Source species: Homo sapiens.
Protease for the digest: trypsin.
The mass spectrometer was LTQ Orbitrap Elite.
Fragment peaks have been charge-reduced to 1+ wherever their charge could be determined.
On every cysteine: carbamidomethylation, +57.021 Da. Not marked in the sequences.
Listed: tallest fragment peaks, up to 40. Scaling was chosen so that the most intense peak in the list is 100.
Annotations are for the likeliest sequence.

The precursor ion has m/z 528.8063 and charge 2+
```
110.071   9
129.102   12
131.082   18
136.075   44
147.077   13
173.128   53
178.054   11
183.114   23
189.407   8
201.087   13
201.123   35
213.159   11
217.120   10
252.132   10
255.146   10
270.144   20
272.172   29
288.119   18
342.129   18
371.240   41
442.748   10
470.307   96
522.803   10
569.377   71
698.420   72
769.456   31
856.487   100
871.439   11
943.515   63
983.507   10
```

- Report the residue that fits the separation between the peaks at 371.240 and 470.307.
  The match is valine (V): gap 99.067, residue mass 99.068.

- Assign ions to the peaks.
  856.487  y8
470.307  y4
698.420  y6
569.377  y5
943.515  y9
173.128  a2
371.240  y3
201.123  b2
769.456  y7
272.172  y2
183.114  b2-H2O
270.144  b3-H2O
288.119  internal SAE
201.087  internal AE
255.146  y2-NH3

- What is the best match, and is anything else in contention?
  LSSAEVVVPR [0.99]